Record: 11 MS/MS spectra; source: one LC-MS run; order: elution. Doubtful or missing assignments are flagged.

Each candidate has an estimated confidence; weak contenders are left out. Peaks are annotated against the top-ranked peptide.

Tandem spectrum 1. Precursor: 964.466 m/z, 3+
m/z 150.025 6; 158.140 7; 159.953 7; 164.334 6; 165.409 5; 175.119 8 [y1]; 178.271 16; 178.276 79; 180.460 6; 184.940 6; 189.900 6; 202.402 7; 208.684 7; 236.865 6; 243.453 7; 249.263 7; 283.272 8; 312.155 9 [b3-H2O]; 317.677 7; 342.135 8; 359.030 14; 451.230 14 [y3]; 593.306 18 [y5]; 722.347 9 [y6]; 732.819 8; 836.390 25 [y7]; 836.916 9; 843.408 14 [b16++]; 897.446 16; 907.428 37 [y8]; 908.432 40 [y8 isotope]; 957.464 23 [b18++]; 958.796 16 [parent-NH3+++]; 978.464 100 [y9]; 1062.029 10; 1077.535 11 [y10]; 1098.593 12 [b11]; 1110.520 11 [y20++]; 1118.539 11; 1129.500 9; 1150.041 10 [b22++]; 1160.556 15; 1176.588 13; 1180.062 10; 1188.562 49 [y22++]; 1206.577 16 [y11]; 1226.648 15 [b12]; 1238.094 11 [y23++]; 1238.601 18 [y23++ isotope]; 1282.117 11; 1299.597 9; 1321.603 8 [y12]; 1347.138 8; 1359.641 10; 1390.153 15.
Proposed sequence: ISESVGVQRAAQQDTDEVAANEAAFER
Certainty: very high, 99%

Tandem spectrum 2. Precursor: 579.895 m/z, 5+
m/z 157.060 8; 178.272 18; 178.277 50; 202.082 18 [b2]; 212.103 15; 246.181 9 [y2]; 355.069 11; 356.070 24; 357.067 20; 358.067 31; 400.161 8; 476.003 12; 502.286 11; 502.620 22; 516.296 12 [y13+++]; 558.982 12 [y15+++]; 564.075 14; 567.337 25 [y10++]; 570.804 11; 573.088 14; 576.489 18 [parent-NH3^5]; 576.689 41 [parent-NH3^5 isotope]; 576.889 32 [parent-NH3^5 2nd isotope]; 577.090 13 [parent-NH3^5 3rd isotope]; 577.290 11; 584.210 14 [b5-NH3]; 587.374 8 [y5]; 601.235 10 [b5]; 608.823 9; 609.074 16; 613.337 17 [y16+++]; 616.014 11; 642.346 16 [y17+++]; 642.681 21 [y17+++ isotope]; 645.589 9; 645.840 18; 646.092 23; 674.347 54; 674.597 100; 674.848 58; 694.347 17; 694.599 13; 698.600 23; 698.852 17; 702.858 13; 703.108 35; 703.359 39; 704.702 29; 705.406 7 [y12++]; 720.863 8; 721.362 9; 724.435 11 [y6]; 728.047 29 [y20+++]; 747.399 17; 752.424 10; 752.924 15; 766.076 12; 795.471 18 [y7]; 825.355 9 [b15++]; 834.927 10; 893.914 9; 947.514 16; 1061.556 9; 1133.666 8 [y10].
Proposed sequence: SNDFHIAGESYAGHYIPQIAHEIVVK
Certainty: very high, 99%

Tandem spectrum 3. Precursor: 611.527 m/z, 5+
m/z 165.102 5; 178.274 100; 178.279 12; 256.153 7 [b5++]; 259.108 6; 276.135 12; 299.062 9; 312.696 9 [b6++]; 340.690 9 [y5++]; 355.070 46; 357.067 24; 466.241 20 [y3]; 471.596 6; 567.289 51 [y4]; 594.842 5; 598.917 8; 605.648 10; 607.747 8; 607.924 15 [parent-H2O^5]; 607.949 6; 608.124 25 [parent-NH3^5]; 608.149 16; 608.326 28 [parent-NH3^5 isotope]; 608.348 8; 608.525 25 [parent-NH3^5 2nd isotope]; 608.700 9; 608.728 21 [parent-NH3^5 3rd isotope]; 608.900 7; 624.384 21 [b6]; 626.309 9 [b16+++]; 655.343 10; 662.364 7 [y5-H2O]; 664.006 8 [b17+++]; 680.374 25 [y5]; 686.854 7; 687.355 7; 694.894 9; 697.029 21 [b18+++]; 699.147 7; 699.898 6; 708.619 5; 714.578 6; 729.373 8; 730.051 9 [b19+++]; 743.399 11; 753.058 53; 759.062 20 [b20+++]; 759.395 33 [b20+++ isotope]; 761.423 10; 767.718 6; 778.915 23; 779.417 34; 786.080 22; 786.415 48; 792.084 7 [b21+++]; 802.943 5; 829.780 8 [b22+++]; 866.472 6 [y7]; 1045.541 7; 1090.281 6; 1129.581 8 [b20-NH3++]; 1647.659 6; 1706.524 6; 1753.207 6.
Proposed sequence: SGRIPLIDQDEETHREIVVSVLTQYR
Certainty: high, 90%

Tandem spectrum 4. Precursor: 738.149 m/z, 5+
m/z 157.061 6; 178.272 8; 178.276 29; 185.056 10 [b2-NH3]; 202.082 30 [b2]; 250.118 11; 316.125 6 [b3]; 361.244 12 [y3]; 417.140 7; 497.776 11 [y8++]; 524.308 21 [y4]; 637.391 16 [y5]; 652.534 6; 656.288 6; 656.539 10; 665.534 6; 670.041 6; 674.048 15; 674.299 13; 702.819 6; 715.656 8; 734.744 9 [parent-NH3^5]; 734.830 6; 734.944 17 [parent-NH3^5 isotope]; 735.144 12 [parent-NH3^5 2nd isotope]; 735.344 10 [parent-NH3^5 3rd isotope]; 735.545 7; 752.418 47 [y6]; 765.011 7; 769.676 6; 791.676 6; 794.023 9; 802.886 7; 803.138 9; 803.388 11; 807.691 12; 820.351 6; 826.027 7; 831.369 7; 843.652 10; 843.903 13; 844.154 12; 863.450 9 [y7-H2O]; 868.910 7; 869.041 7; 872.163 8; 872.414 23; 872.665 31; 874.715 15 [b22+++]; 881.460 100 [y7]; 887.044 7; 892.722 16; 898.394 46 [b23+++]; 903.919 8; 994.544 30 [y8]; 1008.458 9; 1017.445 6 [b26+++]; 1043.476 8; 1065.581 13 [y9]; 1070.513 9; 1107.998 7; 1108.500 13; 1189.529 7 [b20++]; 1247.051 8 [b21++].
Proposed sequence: SNNYEDFETDKELSRIQHGNDEAIEDLYTLK
Certainty: high, 90%

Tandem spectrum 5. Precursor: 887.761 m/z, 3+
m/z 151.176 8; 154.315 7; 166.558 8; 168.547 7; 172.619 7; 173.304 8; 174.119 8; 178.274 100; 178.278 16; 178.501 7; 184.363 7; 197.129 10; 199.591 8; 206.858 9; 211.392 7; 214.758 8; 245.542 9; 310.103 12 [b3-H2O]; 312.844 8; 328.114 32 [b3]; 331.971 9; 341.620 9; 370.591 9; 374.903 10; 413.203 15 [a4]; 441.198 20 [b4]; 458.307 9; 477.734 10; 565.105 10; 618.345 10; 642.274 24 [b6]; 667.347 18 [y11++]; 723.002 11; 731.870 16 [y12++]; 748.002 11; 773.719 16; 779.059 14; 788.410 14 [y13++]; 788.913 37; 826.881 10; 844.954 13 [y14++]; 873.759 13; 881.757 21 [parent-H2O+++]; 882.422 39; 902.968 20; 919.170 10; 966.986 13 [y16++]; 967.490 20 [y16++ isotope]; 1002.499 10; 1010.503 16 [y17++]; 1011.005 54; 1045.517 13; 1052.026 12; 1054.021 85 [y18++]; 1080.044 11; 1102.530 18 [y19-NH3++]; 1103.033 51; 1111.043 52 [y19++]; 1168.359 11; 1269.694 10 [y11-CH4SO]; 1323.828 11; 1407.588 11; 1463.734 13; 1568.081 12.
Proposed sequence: [-17.0265]-QSELNSSEDILEDM[+15.9949]NSNLQVLKR
Certainty: high, 90%

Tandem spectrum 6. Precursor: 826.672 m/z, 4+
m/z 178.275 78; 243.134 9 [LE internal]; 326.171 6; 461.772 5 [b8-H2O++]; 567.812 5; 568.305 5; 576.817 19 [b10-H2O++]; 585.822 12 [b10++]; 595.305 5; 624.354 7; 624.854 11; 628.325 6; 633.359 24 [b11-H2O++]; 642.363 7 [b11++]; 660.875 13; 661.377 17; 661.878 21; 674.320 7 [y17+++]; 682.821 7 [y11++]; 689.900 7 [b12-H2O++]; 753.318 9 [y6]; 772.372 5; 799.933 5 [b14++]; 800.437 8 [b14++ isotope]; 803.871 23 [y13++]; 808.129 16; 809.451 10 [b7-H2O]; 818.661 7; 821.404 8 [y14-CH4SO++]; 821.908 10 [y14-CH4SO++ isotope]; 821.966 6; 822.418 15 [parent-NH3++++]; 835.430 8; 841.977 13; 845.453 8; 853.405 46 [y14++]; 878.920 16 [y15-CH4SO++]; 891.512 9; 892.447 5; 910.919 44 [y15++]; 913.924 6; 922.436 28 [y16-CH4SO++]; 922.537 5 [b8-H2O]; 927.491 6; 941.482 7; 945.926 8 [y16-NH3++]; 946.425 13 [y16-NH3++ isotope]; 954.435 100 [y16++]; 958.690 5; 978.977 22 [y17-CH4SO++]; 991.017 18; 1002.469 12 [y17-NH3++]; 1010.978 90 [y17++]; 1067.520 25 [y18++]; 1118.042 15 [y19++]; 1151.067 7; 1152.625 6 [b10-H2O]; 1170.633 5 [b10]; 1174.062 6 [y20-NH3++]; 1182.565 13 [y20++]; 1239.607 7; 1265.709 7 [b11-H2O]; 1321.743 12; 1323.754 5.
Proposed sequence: EQKLQTVLETLLSDVNQNQRNVNETM[+15.9949]SR
Certainty: high, 90%

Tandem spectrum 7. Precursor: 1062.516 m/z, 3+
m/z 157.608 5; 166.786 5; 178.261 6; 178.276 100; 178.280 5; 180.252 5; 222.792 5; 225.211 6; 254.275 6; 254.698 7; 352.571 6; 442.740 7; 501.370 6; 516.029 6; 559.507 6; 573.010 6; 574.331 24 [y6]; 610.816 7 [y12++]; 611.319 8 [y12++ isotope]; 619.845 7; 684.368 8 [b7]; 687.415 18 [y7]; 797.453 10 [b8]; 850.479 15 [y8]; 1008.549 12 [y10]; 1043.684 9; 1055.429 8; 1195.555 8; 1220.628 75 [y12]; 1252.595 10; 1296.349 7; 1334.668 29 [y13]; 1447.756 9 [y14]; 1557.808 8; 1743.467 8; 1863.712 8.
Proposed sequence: VNGQSVVLGYENEEGYLNPDSAYIGATIGR
Certainty: high, 90%

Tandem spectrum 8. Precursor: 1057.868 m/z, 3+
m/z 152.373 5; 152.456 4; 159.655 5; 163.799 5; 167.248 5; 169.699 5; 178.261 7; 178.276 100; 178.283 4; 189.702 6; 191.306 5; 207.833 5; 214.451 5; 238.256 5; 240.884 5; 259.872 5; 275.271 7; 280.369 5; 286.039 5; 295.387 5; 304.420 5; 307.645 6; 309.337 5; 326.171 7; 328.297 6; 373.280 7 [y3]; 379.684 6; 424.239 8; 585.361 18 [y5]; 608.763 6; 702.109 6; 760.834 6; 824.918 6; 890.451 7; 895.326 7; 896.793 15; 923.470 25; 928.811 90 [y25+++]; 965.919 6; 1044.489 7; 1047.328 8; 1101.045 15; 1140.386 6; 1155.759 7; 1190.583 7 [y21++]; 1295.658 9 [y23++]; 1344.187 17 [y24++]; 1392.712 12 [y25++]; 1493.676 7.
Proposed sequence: [-17.0265]-QYIPPPLTTSLHINNNNNESNELPDLLK
Certainty: low, 60%

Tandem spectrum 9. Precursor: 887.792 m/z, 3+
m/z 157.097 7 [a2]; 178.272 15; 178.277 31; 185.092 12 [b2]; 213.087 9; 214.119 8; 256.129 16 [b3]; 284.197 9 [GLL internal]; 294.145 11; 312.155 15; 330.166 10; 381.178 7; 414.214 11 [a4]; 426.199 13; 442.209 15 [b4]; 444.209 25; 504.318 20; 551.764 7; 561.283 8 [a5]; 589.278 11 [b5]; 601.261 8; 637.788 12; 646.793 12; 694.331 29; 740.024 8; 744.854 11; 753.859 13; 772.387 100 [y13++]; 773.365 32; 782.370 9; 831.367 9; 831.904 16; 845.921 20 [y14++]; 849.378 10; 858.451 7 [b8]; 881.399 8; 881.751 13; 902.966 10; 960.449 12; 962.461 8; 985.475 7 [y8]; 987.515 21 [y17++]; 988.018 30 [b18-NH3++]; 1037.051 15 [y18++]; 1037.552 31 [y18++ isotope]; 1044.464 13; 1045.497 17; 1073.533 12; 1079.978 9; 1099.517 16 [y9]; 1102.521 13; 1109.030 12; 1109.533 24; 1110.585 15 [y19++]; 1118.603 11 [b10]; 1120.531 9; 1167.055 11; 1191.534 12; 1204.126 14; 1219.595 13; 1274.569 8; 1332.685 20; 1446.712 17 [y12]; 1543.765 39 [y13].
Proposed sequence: SPAWFVGLLFPPLHNSEVGFYQR
Certainty: very high, 99%

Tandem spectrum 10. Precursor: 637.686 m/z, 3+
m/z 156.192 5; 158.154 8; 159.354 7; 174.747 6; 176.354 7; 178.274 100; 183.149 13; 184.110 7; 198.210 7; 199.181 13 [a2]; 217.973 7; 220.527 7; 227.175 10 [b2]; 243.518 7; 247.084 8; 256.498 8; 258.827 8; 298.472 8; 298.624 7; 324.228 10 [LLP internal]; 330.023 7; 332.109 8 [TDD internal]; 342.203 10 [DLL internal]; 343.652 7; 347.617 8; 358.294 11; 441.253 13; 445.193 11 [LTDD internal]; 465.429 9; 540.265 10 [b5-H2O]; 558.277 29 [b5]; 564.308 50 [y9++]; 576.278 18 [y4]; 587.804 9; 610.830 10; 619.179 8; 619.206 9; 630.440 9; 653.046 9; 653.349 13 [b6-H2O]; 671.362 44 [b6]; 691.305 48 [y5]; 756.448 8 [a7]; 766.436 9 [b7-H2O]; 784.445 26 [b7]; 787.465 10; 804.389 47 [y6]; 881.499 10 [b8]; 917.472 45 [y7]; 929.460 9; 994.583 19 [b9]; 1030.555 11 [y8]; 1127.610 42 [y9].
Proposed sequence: ILTDDLLPILIDWENK
Certainty: very high, 99%

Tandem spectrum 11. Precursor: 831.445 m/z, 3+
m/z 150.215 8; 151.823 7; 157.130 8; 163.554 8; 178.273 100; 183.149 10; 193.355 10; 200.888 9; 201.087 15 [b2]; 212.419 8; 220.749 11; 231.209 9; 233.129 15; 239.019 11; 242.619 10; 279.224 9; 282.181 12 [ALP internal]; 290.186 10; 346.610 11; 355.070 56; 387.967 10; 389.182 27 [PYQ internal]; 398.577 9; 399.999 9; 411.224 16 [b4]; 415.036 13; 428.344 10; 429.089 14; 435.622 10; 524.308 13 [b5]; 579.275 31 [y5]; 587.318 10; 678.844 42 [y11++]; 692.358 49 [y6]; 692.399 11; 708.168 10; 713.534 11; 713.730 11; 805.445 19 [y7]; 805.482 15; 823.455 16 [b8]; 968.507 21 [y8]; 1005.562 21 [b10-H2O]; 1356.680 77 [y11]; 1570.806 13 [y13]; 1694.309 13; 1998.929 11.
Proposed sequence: EALPIAEVVTLPYQYLLSESTR
Certainty: high, 90%

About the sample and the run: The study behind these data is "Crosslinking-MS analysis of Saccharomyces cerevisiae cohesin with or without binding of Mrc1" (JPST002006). The sample was obtained from Saccharomyces cerevisiae. Crosslinking mass spectrometry of purified Saccharomyces cerevisiae cohesin mixed with the replication fork factors Tof1-Csm3 and Chl1, with or without Mrc1, was used to map direct protein contacts between replisome components and cohesin. Crosslinked peptides were enriched by size exclusion chromatography fractionation before LC-MS. Purified proteins crosslinked with sulfo-SDA (UV 365 nm), acetone precipitated, reduced, alkylated, digested with LysC and trypsin, desalted on C18 StageTips, and fractionated by peptide size exclusion chromatography to enrich crosslinks; Orbitrap Fusion Lumos. Sample details: material: purified proteins (cohesin, Tof1-Csm3, Chl1); treatment: with Mrc1; extract: size exclusion chromatography crosslink enrichment; fraction: SEC fraction 7. Proteins were subjected to digestion with trypsin. Instrument = Orbitrap Fusion Lumos.